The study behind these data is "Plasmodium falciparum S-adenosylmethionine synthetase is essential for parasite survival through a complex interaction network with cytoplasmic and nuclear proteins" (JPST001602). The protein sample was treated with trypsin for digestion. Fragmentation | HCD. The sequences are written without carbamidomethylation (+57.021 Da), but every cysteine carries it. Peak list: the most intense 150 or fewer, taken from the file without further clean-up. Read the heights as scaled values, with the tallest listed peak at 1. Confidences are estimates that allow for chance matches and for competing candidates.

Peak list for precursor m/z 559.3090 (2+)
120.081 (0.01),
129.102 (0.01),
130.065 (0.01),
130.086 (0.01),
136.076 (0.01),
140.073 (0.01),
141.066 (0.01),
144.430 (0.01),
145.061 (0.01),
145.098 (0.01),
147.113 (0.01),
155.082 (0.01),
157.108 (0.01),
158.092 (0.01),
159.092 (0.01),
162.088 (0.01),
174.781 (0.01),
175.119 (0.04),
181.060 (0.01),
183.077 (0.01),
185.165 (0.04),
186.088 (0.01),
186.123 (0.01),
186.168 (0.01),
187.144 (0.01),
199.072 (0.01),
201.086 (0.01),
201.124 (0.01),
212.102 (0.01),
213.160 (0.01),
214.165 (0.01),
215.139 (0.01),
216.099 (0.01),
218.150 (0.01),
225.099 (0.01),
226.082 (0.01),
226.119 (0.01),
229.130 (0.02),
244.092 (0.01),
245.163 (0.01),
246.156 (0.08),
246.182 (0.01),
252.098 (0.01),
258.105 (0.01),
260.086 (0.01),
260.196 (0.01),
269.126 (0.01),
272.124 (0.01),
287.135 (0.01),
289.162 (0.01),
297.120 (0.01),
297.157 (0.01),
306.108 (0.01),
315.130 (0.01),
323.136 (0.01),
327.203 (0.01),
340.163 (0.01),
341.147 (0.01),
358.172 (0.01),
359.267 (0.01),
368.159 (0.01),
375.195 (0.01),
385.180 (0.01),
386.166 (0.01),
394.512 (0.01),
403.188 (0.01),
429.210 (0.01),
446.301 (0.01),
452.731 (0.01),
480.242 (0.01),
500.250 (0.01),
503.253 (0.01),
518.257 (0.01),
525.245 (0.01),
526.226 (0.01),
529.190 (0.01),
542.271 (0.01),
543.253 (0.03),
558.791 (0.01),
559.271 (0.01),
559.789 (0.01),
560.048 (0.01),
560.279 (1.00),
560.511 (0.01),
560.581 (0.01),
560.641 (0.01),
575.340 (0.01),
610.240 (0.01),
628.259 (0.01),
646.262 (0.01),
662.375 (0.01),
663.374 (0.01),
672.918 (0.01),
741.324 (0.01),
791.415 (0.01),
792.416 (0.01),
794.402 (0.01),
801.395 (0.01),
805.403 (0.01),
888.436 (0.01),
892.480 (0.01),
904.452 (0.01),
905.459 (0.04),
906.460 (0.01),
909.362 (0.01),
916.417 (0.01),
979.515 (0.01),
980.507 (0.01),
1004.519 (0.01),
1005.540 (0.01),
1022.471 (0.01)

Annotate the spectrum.
y1-H2O 129.102, y1-NH3 130.086, y1 147.113, a2 185.165, a2 isotope 186.168, b2 213.160, b2 isotope 214.165, y2 260.196, b3 327.203, y3 359.267, y4 446.301, y5 575.340, y6 662.375, y6 isotope 663.374, y7 791.415, y7 isotope 792.416, y8-NH3 888.436, y8 905.459, y8 isotope 906.460, y9 1004.519

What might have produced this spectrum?
LVNESESVIK (99%)

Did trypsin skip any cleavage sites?
None present.

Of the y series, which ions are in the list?
y1, y2, y3, y4, y5, y6, y7, y8 and y9.

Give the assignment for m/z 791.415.
You are looking at y7 at m/z 791.415, which corresponds to the last 7 residues (ESESVIK), charge 1+.

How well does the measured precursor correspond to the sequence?
The m/z should be 559.3086 in theory, so the error is +0.7 ppm.